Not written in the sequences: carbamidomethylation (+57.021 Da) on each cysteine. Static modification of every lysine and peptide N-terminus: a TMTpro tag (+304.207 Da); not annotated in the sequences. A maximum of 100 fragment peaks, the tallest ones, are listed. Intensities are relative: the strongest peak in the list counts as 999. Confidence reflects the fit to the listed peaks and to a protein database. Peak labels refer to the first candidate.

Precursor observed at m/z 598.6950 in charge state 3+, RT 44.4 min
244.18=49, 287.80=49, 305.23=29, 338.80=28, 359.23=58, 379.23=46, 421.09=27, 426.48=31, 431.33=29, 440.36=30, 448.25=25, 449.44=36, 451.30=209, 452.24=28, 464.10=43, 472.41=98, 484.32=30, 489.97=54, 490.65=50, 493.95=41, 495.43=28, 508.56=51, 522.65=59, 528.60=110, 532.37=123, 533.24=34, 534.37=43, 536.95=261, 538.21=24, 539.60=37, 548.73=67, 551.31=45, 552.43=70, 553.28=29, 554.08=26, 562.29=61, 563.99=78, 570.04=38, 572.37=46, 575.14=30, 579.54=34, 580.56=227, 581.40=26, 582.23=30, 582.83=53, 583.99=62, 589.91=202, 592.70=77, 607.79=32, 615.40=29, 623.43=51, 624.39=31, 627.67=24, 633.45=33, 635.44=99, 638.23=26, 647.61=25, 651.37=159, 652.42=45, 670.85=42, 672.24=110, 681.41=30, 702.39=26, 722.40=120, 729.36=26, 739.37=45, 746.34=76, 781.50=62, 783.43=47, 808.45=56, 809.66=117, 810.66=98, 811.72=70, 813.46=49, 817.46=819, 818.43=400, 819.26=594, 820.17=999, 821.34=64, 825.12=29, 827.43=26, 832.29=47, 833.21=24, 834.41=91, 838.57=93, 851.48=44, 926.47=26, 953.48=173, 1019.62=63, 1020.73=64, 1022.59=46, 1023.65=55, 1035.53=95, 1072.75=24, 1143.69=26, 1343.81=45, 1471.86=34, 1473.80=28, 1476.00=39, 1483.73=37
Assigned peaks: 451.30 (y(1) +K); 580.56 (y(2) +E); 651.37 (y(3) +A); 722.40 (y(4) +A); 851.48 (y(5) +E); 702.39 (b(3) +LRQ); 472.41 (b(5)(2+) +QL); 1072.75 (b(6) +E); 536.95 (b(6)(2+)); 1143.69 (b(7) +A); 572.37 (b(7)(2+)); 1343.81 (b(9) +AE); 672.24 (b(9)(2+)); 562.29 (y(2)-H2O); 834.41 (y(5)-NH3); 452.24 (y(1) isotope); 581.40 (y(2) isotope); 652.42 (y(3) isotope)
Interpretation: LRQQLEAAEK
Assignment confidence: secure, 99%
Modified residues: only the fixed ones
Calculated monoisotopic mass: 1793.0656 Da
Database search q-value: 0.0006
Protein: CAP-Gly domain-containing linker protein 1 (CLIP1, P30622)
Organism: Homo sapiens
Precursor neutral mass: 1793.063 Da
Order taken from the database: L1-Q3, Q4-L5

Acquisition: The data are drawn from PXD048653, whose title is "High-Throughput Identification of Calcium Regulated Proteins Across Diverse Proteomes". This one is from Homo sapiens. Conditions of this sample: strain: HEK293T; material: cell lysate, soluble fraction after heating; treatment: thermal gradient 42-62 °C (PISA); fraction: 3. The enzyme used for digestion was trypsin. Fragmentation was carried out by CID, with Orbitrap Eclipse as the instrument. Fragment tolerance: 0.5 m/z.